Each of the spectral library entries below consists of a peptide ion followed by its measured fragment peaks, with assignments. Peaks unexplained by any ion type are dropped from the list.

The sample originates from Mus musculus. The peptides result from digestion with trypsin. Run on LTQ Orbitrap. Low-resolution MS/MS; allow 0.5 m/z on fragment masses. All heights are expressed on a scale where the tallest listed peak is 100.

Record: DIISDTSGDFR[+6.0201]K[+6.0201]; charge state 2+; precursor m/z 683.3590
201.1 19 [a2]
229.1 34 [b2]
429.2 11 [b4]
462.3 100 [y3]
616.4 9 [y5-H2O]
625.8 50 [y11 2+]
634.4 35 [y5]
635.4 12 [y5 13C]
645.3 42 [b6]
646.1 9 [b6 13C]
674.0 77 [precursor-H2O 2+]
822.5 95 [y7]
823.5 13 [y7 13C]
937.5 61 [y8]
938.4 13 [y8 13C]
1024.4 82 [y9]
1025.4 30 [y9 13C]
1137.4 47 [y10]
Match probability: 99%